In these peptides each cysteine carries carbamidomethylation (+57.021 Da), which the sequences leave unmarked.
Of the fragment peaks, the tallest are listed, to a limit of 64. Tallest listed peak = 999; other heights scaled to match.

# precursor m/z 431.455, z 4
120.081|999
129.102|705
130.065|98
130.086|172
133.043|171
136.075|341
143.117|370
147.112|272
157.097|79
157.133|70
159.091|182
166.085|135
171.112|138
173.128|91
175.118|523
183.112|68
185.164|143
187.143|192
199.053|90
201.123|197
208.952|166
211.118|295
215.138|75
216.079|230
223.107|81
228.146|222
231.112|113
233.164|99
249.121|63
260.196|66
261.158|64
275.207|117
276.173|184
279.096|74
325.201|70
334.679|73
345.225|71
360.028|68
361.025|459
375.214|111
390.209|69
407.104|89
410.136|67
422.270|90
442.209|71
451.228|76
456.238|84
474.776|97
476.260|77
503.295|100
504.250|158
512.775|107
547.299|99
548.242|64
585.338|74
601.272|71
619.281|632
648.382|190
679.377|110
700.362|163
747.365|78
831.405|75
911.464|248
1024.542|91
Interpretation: ARFEDLCMDYFKK
Confidence in the match: very strong
Modified residues: only the fixed ones
Theoretical neutral mass: 1721.7905 Da
Intensity explained: 46%
Peaks accounted for: 120.081 (imm F); 129.102 (y1-H2O+); 130.086 (y1-NH3+); 133.043 (imm C(cam)); 136.075 (imm Y); 147.112 (y1+); 211.118 (b2-NH3+); 228.146 (b2+); 275.207 (y2+); 375.214 (b3+); 407.104 (internal-CMD); 410.136 (internal-MDY); 422.270 (y3+); 476.260 (a4+); 504.250 (b4+); 548.242 (internal-RFED); 585.338 (y4+); 601.272 (b5-H2O+); 619.281 (b5+); 700.362 (y5+); 831.405 (y6+)

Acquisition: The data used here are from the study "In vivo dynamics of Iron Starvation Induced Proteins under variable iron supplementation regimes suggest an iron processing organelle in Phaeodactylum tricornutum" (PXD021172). Sample source (organism): Phaeodactylum tricornutum. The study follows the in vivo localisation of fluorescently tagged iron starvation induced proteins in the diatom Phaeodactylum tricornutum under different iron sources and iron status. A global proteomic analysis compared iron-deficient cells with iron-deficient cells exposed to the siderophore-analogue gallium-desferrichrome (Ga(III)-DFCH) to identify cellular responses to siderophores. Conditions of this sample: material: cells. enzyme=trypsin. Instrument of acquisition: Q Exactive Plus.